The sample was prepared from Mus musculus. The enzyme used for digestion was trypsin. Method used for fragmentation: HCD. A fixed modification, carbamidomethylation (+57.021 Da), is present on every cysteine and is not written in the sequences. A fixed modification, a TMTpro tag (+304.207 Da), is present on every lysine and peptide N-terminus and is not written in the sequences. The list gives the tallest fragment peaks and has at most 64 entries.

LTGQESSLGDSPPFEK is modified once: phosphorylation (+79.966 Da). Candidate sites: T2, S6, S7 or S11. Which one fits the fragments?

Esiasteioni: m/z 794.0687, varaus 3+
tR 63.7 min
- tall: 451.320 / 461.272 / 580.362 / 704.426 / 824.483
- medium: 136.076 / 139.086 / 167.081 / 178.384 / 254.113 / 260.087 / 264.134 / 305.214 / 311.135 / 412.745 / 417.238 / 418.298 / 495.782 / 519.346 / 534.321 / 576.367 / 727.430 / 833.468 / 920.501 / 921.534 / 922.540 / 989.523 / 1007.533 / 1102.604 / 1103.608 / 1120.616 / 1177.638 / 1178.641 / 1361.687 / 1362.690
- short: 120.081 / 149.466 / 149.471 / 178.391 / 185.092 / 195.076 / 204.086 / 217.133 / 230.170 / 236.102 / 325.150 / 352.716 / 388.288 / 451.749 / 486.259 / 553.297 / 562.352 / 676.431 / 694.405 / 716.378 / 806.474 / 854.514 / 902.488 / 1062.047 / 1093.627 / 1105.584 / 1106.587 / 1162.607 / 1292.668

The site of modification is S11; the peptide is LTGQESSLGDS(ph)PPFEK. For b7 at 1007.533, b8 at 1120.616 and b9 at 1177.638, S11 gives a match and placement on S7 gives none. Checked against b6 at 920.501, b7 at 1007.533 and b8 at 1120.616: S11 fits, no fit for S6. It is S11, and not T2, that fits b4 at 704.426, b5 at 833.468 and b7 at 1007.533.

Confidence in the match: secure, 99%
Matched peaks: 120.081 [F immonium]; 305.214 [intact tag]; 412.745 [y4(2+)]; 418.298 [b1]; 451.320 [y1]; 461.272 [y5(2+)]; 495.782 [y6-H3PO4(2+)]; 519.346 [b2]; 553.297 [y7-H3PO4(2+)]; 562.352 [y2-H2O]; 576.367 [b3]; 580.362 [y2]; 676.431 [a4]; 704.426 [b4]; 727.430 [y3]; 806.474 [y4-H2O]; 824.483 [y4]; 833.468 [b5]; 902.488 [b6-H2O]; 920.501 [b6]; 921.534 [y5]; 989.523 [b7-H2O]; 1007.533 [b7]; 1102.604 [b8-H2O]; 1103.608 [b8-H2O iso1]; 1105.584 [y7-H3PO4]; 1106.587 [y7-H3PO4 iso1]; 1120.616 [b8]; 1162.607 [y8-H3PO4]; 1177.638 [b9]; 1178.641 [b9 iso1]; 1292.668 [b10]; 1361.687 [b11-H3PO4]; 1362.690 [b11-H3PO4 iso1]